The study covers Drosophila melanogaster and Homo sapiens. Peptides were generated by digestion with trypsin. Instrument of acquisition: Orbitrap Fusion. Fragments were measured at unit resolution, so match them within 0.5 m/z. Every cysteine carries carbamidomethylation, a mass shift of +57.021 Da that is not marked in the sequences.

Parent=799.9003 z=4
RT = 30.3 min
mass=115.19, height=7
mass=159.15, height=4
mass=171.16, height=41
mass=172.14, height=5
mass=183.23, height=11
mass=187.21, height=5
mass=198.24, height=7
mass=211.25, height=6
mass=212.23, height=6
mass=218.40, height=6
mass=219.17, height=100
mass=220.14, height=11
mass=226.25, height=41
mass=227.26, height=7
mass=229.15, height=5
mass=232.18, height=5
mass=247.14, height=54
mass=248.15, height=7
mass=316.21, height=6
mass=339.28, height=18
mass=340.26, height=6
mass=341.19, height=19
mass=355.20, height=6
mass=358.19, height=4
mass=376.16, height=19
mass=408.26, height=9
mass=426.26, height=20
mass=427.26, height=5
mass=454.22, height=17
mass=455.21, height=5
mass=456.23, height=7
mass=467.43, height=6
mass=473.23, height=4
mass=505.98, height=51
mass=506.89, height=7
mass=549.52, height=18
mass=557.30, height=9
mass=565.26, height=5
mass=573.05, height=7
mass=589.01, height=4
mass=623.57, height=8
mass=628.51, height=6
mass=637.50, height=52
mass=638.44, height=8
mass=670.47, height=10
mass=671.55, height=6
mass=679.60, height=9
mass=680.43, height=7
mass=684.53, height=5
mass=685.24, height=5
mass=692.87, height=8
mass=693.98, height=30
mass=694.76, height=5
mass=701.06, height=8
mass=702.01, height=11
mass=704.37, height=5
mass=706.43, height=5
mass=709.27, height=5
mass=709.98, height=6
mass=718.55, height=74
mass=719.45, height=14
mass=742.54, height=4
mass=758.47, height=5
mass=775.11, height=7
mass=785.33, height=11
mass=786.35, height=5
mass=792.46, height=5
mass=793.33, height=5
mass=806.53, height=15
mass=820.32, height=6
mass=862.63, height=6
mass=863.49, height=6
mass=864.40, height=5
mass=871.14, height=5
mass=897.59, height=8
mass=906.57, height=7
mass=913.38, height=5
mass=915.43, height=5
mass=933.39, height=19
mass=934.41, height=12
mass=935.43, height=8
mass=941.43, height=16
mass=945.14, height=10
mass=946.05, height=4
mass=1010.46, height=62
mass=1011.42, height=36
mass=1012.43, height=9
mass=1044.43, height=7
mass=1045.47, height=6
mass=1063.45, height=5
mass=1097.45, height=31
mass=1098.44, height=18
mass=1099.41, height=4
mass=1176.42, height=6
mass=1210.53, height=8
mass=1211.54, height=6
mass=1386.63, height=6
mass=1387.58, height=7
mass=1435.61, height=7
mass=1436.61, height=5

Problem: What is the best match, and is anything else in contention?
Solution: {"DMEPLGWIHTQPNELPQLSPQDITTHAK": "very strong"}

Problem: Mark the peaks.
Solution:
355.20  y3
456.23  y4
557.30  y5
670.47  y6
785.33  y7
913.38  y8
1010.46  y9
505.98  y9(2+)
1097.45  y10
549.52  y10(2+)
1210.53  y11
1435.61  y13
718.55  y13(2+)
775.11  y14(2+)
945.14  y17(2+)
941.43  y25(3+)
247.14  b2
376.16  b3
473.23  b4
358.19  b3-H2O
219.17  a2
159.15  W immonium
786.35  y7 13C
1011.42  y9 13C
1098.44  y10 13C
1211.54  y11 13C
1436.61  y13 13C

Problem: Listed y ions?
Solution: y3, y4, y5, y6, y7, y8, y9, y10, y11, y13, y14, y17 and y25.

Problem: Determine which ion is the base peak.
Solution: The signal at m/z 219.17 is annotated a2: the first 2 residues (DM), charge 1+, minus CO.

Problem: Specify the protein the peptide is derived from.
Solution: Pre-mRNA-processing-splicing factor 8 (Prp8, A1Z8U0, Drosophila melanogaster), residues 2231 to 2258.

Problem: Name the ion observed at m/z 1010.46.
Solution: The peak at m/z 1010.46 comes from y9, that is, the last 9 residues (PQDITTHAK), charge 1+.